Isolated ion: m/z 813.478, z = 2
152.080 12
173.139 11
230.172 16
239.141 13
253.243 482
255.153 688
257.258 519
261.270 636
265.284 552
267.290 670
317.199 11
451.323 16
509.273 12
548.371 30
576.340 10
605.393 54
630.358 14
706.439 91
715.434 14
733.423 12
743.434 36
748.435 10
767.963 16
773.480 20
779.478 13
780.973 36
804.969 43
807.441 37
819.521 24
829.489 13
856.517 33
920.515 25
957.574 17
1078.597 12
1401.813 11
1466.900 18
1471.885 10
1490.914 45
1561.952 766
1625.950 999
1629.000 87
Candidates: {"[TMTpro]-GM[Oxidation]ANLLTGPK[TMTpro]": "75%"}
Measured neutral mass: 1624.941 Da
Explained peaks: 451.32 is y1+, 509.27 is b2+, 548.37 is y2+, 605.39 is y3+, 706.44 is y4+, 743.43 is b5-CH4SO+, 804.97 is p-NH3++, 807.44 is b5+, 819.52 is y5+, 856.52 is b6-CH4SO+, 920.52 is b6+, 1078.60 is b8+, 1625.95 is p+

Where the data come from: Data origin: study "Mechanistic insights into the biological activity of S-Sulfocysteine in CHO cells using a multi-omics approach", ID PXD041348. Derived from Cricetulus griseus. Sample conditions: run type: fraction series; strain: CHO-K1 GS; material: cells; extract: tryptic peptides, high pH reversed-phase fraction; fraction: fraction 4. Proteolysis: trypsin. The mass spectrometer was timsTOF Pro.